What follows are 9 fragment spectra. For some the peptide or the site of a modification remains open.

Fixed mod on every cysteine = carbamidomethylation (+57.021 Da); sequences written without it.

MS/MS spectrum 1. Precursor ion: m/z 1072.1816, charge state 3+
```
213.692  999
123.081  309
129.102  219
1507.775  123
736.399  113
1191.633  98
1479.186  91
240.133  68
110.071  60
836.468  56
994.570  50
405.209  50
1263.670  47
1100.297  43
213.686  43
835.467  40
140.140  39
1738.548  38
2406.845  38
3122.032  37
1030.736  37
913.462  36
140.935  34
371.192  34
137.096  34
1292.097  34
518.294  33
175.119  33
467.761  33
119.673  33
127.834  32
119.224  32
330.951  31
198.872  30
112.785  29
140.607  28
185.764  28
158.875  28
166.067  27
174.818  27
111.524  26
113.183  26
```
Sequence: KQELMTEYQAHETDTGSADLQVAFLTER at M+3
Certainty: very likely
Calculated monoisotopic mass: 3210.5139 Da
Explained peaks: y1 at 175.12 | y3 at 405.21 | y4 at 518.29 | y6 at 736.40 | y7 at 835.47 | y10 at 1191.63 | y14 at 1507.78 | b2-17 at 240.13 | immonium H at 110.07 | y7 isotope at 836.47

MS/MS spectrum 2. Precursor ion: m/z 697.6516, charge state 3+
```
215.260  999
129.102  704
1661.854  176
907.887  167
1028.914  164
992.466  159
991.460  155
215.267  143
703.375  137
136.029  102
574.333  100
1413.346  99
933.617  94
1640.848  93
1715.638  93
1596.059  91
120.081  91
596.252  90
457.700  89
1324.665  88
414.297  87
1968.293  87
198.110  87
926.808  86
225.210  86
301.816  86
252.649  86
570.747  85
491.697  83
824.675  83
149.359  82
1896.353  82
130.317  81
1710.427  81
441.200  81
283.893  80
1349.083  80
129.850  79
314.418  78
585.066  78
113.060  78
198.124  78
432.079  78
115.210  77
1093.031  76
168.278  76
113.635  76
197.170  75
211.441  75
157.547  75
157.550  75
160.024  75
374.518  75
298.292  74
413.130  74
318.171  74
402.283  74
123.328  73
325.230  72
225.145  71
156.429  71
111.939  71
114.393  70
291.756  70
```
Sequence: FKAHDEENQCQEGDKVR at M+1
Certainty: very likely
Calculated monoisotopic mass: 2088.9283 Da
Explained peaks: y3 at 402.28 | y5 at 574.33 | y6 at 703.38 | y8 at 991.46 | y15(2+) at 907.89 | immonium F at 120.08 | y8 isotope at 992.47

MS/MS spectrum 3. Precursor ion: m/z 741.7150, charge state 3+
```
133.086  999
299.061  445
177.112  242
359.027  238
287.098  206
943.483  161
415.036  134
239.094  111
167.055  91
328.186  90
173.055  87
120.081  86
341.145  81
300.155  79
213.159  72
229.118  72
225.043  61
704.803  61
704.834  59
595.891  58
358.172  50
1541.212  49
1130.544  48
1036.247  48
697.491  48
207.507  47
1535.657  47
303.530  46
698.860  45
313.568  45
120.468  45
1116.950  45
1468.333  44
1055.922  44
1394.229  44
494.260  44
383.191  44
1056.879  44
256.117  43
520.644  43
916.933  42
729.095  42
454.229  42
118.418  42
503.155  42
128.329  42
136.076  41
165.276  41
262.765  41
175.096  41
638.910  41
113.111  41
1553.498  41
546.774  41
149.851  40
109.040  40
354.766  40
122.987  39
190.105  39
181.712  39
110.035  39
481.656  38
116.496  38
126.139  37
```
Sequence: DGNVLVDLPGIDAPVKEDAER at M+1
Certainty: toss-up
Explained peaks: y8 at 943.48 | y13(2+) at 698.86 | b2 at 173.06 | b3 at 287.10 | y3-17 at 358.17

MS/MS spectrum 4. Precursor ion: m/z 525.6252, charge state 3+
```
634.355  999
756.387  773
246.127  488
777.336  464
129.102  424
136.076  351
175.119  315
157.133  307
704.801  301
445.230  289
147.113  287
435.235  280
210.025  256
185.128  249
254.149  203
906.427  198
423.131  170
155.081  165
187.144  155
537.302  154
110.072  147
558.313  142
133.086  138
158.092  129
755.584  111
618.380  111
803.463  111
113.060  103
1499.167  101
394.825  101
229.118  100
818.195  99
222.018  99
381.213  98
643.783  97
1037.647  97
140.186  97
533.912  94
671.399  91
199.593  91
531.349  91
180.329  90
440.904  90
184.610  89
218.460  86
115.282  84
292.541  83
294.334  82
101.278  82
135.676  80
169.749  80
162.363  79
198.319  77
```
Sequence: KIEVNGDLAPGVYAK at M+1
Certainty: very likely
Calculated monoisotopic mass: 1572.8512 Da
Explained peaks: y1 at 147.11 | y3 at 381.21 | y5 at 537.30 | y6 at 634.36 | b7 at 756.39 | b8(2+) at 435.24 | y1-18 at 129.10 | internal-PGV at 254.15 | immonium Y at 136.08

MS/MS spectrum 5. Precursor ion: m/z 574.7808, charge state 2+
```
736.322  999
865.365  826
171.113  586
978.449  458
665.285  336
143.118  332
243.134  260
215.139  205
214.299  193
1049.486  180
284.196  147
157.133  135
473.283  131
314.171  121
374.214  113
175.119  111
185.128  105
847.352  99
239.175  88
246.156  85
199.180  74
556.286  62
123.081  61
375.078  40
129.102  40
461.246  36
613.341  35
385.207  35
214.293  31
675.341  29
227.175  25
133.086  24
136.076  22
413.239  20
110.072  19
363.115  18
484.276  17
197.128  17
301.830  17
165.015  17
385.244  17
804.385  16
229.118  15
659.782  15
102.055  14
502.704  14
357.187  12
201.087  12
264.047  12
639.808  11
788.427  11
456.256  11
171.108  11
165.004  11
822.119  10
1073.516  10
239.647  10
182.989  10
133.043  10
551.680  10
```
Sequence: no confident match

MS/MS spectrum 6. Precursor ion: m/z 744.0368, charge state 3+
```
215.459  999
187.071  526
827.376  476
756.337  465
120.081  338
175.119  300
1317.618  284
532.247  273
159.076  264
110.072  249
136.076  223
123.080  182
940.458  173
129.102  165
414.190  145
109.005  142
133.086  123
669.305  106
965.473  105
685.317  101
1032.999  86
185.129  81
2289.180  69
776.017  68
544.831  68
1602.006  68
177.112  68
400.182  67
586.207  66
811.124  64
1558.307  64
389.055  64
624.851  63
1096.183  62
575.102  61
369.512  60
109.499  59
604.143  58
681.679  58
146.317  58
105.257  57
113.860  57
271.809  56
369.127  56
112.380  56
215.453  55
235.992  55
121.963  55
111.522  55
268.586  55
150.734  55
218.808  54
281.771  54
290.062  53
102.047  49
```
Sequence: DALGNDVKVTEFLASHNAGDR at M+1
Certainty: near certain
Calculated monoisotopic mass: 2228.0822 Da
Explained peaks: y1 at 175.12 | y5 at 532.25 | y6 at 669.31 | y7 at 756.34 | y8 at 827.38 | y8(2+) at 414.19 | y9 at 940.46 | y12 at 1317.62 | y18(2+) at 965.47 | y19(3+) at 681.68 | b2 at 187.07 | b7 at 685.32 | a2 at 159.08 | internal-AL at 185.13 | internal-LGND at 400.18 | immonium H at 110.07 | immonium F at 120.08

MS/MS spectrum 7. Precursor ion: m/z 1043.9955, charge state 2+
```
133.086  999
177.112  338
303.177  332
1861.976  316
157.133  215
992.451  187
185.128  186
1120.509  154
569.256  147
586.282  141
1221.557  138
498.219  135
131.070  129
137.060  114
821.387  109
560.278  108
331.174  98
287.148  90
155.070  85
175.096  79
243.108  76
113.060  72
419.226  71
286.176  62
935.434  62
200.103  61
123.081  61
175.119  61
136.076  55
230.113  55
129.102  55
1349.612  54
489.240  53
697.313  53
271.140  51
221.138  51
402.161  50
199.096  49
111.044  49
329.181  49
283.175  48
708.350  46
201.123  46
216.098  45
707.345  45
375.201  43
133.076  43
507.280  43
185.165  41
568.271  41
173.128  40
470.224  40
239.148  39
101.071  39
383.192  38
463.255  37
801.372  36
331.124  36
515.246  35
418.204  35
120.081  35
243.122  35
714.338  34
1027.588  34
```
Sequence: KFPYTTQTQGNNFAADQR
Certainty: near certain
Calculated monoisotopic mass: 2085.9868 Da; Error: -5.0 ppm; Termini: one end was not made by the enzyme
Explained peaks: y1 at 175.12 | y2 at 303.18 | y3 at 418.20 | y4 at 489.24 | y5 at 560.28 | y6 at 707.35 | y7 at 821.39 | y8 at 935.43 | y9 at 992.45 | y10 at 1120.51 | y11 at 1221.56 | y12 at 1349.61 | b10-17(2+) at 568.27 | immonium Q at 101.07 | immonium F at 120.08 | immonium Y at 136.08

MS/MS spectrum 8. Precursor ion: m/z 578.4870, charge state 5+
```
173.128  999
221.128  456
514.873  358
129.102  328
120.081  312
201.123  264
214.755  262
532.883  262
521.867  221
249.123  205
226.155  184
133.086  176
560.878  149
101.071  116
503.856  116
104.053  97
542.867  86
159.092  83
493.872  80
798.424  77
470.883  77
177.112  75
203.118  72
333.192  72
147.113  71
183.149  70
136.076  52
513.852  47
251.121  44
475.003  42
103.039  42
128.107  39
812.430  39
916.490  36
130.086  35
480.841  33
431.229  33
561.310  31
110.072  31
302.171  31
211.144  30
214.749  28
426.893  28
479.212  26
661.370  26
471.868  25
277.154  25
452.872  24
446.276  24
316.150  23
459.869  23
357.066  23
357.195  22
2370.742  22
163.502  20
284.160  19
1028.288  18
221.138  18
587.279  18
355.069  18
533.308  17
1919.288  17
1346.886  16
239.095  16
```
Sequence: TVTFMPKPIFNDNGSGM(ox)HVHQSLWK at M+1
Certainty: toss-up
Competing matches: TVTFM(ox)PKPIFNDNGSGMHVHQSLWK at M+1 (toss-up)
Too few site-determining ions to place the modification firmly.
Explained peaks (first sequence): y1 at 147.11 | y2 at 333.19 | y3 at 446.28 | y4 at 533.31 | y5 at 661.37 | y6 at 798.42 | b2 at 201.12 | b3 at 302.17 | y1-18 at 129.10 | y1-17 at 130.09 | b3-18 at 284.16 | b4-18 at 431.23 | a2 at 173.13 | internal-MPK at 357.20 | internal-PIFND at 587.28 | immonium Q at 101.07 | immonium M at 104.05 | immonium H at 110.07 | immonium F at 120.08 | immonium W at 159.09

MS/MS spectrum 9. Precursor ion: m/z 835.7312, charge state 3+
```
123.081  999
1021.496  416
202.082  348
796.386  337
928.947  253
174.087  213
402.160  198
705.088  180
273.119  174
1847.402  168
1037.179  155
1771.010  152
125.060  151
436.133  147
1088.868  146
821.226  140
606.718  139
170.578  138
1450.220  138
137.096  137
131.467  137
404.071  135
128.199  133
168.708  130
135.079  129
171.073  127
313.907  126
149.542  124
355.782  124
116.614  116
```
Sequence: NSAEFVVTICNFTPQPHSHYR at M+1
Certainty: very likely
Calculated monoisotopic mass: 2503.1703 Da
Explained peaks: y6 at 796.39 | y8 at 1021.50 | y15(2+) at 928.95 | b2 at 202.08 | b3 at 273.12 | b4 at 402.16 | a2 at 174.09

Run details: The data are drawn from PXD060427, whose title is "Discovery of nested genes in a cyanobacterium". The biological material was derived from Synechocystis sp. PCC 6803. Proteolysis was carried out with trypsin. Instrument used: Q Exactive HF. Charge deconvolution was applied to those fragments whose charge was readable.